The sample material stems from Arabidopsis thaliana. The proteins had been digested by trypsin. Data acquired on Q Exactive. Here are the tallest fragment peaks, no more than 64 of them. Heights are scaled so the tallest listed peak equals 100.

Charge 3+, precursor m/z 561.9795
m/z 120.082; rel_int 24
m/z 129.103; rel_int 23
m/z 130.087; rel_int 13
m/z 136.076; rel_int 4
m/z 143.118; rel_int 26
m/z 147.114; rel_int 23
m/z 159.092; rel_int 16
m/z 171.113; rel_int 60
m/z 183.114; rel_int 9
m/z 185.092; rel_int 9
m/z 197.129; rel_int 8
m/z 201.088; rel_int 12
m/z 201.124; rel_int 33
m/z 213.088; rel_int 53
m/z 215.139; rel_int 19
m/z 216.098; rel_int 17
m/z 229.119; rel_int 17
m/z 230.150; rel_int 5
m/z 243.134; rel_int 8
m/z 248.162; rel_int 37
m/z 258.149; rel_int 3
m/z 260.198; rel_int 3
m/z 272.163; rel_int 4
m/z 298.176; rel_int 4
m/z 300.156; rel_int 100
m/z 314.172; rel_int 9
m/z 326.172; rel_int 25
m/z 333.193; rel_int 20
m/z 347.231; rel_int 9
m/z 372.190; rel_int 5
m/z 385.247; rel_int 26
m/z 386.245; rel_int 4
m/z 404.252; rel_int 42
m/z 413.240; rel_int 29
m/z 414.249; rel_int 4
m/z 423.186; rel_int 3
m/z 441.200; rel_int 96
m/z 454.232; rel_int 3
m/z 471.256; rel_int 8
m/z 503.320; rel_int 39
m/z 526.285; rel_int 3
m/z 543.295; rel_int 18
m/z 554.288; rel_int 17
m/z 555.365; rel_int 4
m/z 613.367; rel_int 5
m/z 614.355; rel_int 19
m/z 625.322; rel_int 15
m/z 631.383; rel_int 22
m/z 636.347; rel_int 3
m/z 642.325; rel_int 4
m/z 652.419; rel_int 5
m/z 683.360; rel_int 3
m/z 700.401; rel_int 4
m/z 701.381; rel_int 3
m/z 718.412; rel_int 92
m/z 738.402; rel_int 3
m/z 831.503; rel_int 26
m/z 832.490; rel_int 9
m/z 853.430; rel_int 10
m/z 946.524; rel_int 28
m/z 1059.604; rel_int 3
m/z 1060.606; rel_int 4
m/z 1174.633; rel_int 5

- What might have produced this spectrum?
  VAEIPDIDLSQVGVTK
ID confidence: confident
Also possible: none

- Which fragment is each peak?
  129.103 is y_1-H2O; 130.087 is y_1-NH3; 143.118 is a_2; 147.114 is y_1; 171.113 is b_2; 183.114 is internal-LS-H2O; 185.092 is internal-PD-CO; 201.088 is internal-AE; 201.124 is internal-LS; 213.088 is internal-PD; 215.139 is internal-EI-CO; 216.098 is internal-SQ; 229.119 is internal-DI; 230.150 is y_2-H2O; 243.134 is internal-EI; 248.162 is y_2; 272.163 is a_3; 300.156 is b_3; 314.172 is internal-AEI; 326.172 is internal-IPD; 347.231 is y_3; 372.190 is internal-SQVG; 385.247 is a_4; 386.245 is y_4-H2O; 404.252 is y_4; 413.240 is b_4; 441.200 is internal-PDID; 503.320 is y_5; 554.288 is internal-PDIDL; 613.367 is y_6-H2O; 614.355 is y_6-NH3; 625.322 is b_6; 631.383 is y_6; 636.347 is y_12++; 700.401 is y_7-H2O; 701.381 is y_7-NH3; 718.412 is y_7; 738.402 is b_7; 831.503 is y_8; 853.430 is b_8; 946.524 is y_9; 1059.604 is y_10; 1060.606 is y_10 M+1; 1174.633 is y_11